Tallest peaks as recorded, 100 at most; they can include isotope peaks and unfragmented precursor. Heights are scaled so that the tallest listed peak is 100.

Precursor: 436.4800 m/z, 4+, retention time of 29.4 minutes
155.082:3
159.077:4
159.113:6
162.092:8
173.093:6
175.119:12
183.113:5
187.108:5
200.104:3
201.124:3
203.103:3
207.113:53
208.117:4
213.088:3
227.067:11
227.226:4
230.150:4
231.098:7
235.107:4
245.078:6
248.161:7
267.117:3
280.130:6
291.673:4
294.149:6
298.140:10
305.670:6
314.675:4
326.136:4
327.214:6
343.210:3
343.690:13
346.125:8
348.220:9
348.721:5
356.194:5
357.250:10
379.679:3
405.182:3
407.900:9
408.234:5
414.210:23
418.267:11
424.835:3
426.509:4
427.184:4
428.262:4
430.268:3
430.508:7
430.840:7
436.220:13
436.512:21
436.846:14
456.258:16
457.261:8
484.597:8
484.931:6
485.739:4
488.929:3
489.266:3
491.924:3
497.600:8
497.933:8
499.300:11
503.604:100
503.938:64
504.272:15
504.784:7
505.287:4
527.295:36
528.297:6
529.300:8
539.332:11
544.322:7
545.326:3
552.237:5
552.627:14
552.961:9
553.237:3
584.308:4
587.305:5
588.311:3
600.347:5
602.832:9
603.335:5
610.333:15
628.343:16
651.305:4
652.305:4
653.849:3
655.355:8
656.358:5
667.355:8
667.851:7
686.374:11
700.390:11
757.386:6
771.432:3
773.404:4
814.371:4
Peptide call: SFGTEGRPTDRPVPAR - 99%
Mods: none
Matched intensity: 43%
Cleavages seen: 10 of 15
Protein: Zgc:55673 protein (lsm14b, A8E580)
Species: Danio rerio
Precursor neutral mass: 1741.891 Da
Assignments: 503.604 -> y14³⁺ | 503.938 -> y14³⁺ iso1 | 207.113 -> a2 | 456.258 -> y8²⁺ | 504.272 -> y14³⁺ iso2 | 552.627 -> y15³⁺ | 175.119 -> y1 | 539.332 -> y5 | 348.220 -> y6²⁺ | 407.900 -> y11³⁺ | 602.832 -> y11-NH3²⁺ | 552.961 -> y15³⁺ iso1 | 667.355 -> y12-NH3²⁺ | 484.597 -> y13³⁺ | 504.784 -> y9²⁺ | 667.851 -> y12-NH3²⁺ iso1 | 484.931 -> y13³⁺ iso1 | 408.234 -> y11³⁺ iso1 | 603.335 -> y11-NH3²⁺ iso1 | 348.721 -> y6²⁺ iso1 | 208.117 -> a2 iso1 | 235.107 -> b2 | 505.287 -> y9²⁺ iso1 | 343.210 -> y3

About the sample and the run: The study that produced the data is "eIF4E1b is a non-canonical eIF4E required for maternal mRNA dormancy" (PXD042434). The sample material stems from Danio rerio. Digest: trypsin. Fragmentation type: HCD.